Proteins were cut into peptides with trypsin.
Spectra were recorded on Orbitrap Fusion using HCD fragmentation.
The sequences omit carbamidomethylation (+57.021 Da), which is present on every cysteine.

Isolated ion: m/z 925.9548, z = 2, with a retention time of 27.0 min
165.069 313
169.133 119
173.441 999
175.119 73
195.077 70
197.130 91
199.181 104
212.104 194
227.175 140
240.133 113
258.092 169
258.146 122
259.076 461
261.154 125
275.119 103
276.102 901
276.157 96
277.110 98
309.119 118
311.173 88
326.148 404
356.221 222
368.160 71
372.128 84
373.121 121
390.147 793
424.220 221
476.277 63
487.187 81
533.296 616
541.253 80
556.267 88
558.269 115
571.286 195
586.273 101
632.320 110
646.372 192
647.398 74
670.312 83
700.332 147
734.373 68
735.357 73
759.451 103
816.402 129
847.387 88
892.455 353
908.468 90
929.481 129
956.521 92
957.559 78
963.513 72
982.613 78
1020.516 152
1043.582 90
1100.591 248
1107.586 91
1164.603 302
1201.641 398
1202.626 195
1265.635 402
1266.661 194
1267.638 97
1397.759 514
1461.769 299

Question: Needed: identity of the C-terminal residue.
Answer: Lysine, written K.

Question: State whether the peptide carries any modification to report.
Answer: Yes. To report: oxidation on M1 and oxidation on M11.

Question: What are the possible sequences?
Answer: M[Oxidation]QNPVTGSGGM[Oxidation]LIGTVEK 0.99

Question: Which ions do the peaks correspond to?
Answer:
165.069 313 none
169.133 119 none
173.441 999 none
175.119 73 none
195.077 70 none
197.130 91 none
199.181 104 none
212.104 194 b2-CH4SO
227.175 140 none
240.133 113 none
258.092 169 b2-H2O
258.146 122 y2-H2O
259.076 461 b2-NH3
261.154 125 none
275.119 103 none
276.102 901 b2
276.157 96 y2
277.110 98 none
309.119 118 none
311.173 88 internal NPV
326.148 404 b3-CH4SO
356.221 222 none
368.160 71 none
372.128 84 b3-H2O
373.121 121 b3-NH3
390.147 793 b3
424.220 221 none
476.277 63 y4
487.187 81 b4
533.296 616 y5
541.253 80 none
556.267 88 none
558.269 115 none
571.286 195 none
586.273 101 b5
632.320 110 none
646.372 192 y6
647.398 74 none
670.312 83 none
700.332 147 none
734.373 68 none
735.357 73 none
759.451 103 y7
816.402 129 none
847.387 88 none
892.455 353 none
908.468 90 none
929.481 129 none
956.521 92 none
957.559 78 none
963.513 72 y9
982.613 78 none
1020.516 152 none
1043.582 90 y11-CH4SO
1100.591 248 none
1107.586 91 y11
1164.603 302 y12
1201.641 398 y13-CH4SO
1202.626 195 none
1265.635 402 y13
1266.661 194 none
1267.638 97 none
1397.759 514 none
1461.769 299 y15

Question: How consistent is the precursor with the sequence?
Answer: m/z calculated: 925.9530. Resulting error: +2.0 ppm.

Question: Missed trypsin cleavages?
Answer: There are none.